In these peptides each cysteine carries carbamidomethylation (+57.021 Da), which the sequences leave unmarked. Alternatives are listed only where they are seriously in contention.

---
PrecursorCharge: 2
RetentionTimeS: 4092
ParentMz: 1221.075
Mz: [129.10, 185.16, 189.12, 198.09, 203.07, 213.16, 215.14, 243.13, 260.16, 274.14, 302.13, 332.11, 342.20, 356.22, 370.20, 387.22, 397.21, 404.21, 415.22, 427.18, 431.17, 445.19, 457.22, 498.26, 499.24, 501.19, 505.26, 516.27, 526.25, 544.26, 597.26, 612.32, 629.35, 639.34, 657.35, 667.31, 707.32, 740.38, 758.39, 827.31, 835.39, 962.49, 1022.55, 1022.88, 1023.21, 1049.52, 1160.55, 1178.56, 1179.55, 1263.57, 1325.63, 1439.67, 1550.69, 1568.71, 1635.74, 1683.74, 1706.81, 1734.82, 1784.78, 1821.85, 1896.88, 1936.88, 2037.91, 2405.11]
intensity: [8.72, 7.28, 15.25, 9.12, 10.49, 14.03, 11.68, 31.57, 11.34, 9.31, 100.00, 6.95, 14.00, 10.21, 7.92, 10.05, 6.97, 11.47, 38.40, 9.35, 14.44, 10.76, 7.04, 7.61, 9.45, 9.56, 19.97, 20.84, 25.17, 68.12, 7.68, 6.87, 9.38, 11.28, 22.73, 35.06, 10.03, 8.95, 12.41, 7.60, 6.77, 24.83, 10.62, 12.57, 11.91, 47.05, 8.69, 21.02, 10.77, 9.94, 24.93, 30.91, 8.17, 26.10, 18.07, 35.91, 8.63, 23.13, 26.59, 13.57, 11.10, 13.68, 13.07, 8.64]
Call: SDVLELTDENFESRVSDTGSAGL
Posterior probability: 99%
Molecular formula: C101H161N27O43
Explained intensity: 78%
Bond coverage: 19 of 22
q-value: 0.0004
Species: Mus musculus
Explained peaks:
302.13 → b3
544.26 → b5
1049.52 → y11
415.22 → b4
1683.74 → y16
243.13 → LE internal
1439.67 → y14
1784.78 → y17
1568.71 → y15
526.25 → b5-H2O
1325.63 → y13
962.49 → y10
1734.82 → b15
657.35 → b6
1178.56 → y12
516.27 → a5
505.26 → y6
1635.74 → b14
189.12 → y2
213.16 → VL internal
342.20 → VLE internal
1936.88 → b17
1821.85 → b16
2037.91 → b18
758.39 → b7
215.14 → LT internal
404.21 → y5
260.16 → y3
639.34 → b6-H2O
203.07 → b2
356.22 → LEL internal
387.22 → a4
707.32 → y8
1263.57 → b11
629.35 → a6
274.14 → a3
740.38 → b7-H2O
1160.55 → y12-H2O
1550.69 → y15-H2O
185.16 → VL-CO internal
397.21 → b4-H2O

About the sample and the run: Sample: Mus musculus. Enzyme field: none; sample not digested. The mass spectrometer was Q Exactive.